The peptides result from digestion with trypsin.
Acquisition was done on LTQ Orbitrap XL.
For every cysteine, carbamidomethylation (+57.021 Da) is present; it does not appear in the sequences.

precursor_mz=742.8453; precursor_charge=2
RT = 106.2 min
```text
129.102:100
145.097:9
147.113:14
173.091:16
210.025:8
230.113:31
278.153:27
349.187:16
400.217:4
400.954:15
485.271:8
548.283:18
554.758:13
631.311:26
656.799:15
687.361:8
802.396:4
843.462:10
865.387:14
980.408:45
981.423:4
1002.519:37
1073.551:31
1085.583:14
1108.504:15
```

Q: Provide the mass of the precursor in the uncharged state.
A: Using (m/z − 1.00728) × 2, the mass is 1483.676 Da.

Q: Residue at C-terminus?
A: K, lysine.

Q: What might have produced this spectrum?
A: TAGFKDAMDAAQMK [99%]

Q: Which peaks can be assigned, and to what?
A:
  129.102 y1-H2O
  145.097 a2
  147.113 y1
  173.091 b2
  230.113 b3
  278.153 y2
  548.283 y5
  554.758 y10++
  656.799 y12++
  865.387 y8
  980.408 y9
  1108.504 y10